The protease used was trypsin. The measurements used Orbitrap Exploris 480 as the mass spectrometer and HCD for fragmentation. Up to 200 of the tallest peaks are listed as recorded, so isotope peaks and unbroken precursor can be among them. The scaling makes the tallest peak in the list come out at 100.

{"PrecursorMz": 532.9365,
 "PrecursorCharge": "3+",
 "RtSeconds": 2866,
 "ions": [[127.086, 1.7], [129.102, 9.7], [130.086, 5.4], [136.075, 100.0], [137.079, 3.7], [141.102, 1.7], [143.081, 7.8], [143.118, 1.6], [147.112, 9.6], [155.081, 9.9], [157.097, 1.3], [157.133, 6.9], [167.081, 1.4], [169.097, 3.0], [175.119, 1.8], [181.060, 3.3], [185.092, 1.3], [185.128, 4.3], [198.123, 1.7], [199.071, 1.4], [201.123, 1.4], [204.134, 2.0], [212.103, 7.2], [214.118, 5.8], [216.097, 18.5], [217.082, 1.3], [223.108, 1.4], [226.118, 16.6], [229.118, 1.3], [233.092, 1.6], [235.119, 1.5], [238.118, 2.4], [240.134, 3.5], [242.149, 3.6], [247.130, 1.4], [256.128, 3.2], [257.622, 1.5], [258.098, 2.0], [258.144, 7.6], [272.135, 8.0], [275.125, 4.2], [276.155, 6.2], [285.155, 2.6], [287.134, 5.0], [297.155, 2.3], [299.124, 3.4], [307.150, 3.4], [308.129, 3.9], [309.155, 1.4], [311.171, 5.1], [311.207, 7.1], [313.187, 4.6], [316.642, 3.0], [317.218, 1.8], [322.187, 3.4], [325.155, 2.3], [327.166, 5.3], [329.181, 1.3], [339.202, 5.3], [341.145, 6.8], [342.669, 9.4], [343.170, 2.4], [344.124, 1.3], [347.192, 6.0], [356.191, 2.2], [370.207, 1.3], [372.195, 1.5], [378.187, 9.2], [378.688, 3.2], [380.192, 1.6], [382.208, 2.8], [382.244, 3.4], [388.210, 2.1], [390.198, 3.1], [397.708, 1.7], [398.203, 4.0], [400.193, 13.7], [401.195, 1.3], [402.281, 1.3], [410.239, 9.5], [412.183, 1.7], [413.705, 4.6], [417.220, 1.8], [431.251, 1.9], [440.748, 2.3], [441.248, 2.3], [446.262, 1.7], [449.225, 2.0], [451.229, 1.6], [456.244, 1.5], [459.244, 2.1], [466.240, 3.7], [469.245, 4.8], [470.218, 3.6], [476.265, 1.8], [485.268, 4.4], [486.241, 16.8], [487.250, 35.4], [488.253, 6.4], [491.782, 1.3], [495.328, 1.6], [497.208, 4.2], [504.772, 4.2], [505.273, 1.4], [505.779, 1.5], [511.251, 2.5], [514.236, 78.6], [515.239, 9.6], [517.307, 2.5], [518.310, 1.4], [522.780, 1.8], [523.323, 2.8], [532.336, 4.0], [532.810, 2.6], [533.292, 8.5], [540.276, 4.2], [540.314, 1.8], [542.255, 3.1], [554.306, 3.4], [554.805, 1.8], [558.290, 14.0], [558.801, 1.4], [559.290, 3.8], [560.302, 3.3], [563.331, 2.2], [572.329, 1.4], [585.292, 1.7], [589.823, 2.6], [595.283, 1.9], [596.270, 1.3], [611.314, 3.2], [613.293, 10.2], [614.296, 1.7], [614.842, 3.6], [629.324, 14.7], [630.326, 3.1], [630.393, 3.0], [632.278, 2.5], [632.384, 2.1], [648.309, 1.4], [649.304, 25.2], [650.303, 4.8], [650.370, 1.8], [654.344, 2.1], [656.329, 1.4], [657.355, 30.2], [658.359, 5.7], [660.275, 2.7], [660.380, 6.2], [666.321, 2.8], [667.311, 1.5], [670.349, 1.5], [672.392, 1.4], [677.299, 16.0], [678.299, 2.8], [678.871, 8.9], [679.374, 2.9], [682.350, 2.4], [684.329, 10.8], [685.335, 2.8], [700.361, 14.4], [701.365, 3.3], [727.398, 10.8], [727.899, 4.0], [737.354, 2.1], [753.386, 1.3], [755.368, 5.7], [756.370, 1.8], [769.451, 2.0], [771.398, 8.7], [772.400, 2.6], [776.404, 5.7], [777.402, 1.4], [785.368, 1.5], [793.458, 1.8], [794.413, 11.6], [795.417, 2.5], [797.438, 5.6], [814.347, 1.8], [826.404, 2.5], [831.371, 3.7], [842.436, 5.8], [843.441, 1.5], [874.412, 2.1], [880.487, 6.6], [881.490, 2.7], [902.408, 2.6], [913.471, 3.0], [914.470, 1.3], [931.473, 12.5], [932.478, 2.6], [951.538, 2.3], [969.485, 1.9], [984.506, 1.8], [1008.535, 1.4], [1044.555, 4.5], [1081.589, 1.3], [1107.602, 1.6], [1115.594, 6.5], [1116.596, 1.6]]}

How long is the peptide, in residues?
Number of residues: 18.

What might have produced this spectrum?
SQAPSAAAAAAAAAPNEK
P(correct): 99%

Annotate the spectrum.
y1 = 147.112, y2 = 276.155, y3 = 390.198, y4 = 487.250, y5 = 558.290, y6 = 629.324, y7 = 700.361, y8 = 771.398, y9 = 842.436, y10 = 913.471, y11 = 984.506, b2 = 216.097, b3 = 287.134, b6 = 542.255, b7 = 613.293, b8 = 684.329, b9 = 755.368, b10 = 826.404, y1-H2O = 129.102, y1-NH3 = 130.086, y2-H2O = 258.144, y4-NH3 = 470.218, y5-H2O = 540.276, y6-H2O = 611.314, y7-H2O = 682.350, y8-H2O = 753.386, b2-NH3 = 199.071, b7-H2O = 595.283, b7-NH3 = 596.270, b8-H2O = 666.321, b9-H2O = 737.354, AAA internal = 214.118, APS-H2O internal = 238.118, AAP internal = 240.134, APS internal = 256.128, AAAA internal = 285.155, QAP internal = 297.155, AAAP internal = 311.171, APSA internal = 327.166, PNE internal = 341.145, PSAAA internal = 398.203, APNE internal = 412.183, y4 M+1 = 488.253, y5 M+1 = 559.290, b7 M+1 = 614.296, y6 M+1 = 630.326, b8 M+1 = 685.335, y7 M+1 = 701.365, b9 M+1 = 756.370, y8 M+1 = 772.400, y9 M+1 = 843.441, y10 M+1 = 914.470
Another precursor seems to contribute: RDQNYPGAIAIHHPNVAEK, charge 4, m/z 533.28; its peaks: b2 = 272.135, y3 = 347.192, b3 = 400.193, y4 = 446.262, b4 = 514.236, y5 = 560.302, y6 = 657.355, b5 = 677.299, y7 = 794.413, b7 = 831.371, b8 = 902.408, y8 = 931.473, y9 = 1044.555, y10 = 1115.594